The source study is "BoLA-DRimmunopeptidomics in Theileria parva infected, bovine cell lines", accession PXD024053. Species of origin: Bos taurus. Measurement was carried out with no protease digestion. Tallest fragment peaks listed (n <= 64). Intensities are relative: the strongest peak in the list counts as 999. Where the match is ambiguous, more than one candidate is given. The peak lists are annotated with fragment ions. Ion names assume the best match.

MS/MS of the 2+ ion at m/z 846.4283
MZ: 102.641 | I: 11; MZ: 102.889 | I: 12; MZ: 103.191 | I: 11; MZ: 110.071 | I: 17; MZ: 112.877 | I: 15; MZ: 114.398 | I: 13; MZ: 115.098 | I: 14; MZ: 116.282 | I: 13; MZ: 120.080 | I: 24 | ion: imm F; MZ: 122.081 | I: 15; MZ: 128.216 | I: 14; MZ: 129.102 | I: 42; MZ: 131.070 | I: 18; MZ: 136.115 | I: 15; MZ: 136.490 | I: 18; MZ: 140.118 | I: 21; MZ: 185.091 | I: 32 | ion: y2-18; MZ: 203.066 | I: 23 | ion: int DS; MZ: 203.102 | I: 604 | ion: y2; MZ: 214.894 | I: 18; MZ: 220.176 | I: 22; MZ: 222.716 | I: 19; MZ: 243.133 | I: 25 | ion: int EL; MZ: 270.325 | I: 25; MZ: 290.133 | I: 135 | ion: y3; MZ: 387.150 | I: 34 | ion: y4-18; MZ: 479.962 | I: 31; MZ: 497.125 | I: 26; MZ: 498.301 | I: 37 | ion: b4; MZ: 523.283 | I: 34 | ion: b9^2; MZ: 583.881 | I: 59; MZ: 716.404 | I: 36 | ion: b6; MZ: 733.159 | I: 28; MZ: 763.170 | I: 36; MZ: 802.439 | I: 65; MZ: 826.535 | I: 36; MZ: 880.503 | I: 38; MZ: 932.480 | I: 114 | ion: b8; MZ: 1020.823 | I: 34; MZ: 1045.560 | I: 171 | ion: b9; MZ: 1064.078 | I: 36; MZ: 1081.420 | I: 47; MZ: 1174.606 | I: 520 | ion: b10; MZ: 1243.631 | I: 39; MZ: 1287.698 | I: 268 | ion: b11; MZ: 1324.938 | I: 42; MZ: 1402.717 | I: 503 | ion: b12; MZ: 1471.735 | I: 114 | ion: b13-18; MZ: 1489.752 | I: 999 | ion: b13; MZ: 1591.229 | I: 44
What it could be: {"LDRIFASELELDSPS": 0.99}
PTMs: none
Formula: C74H118N18O27
Calculated mass: 1690.8414 Da
Mass error: +0.4 ppm
Matched intensity: 80%
Order taken from the database: L1-I4, F5-A6, S7-E8, P14-S15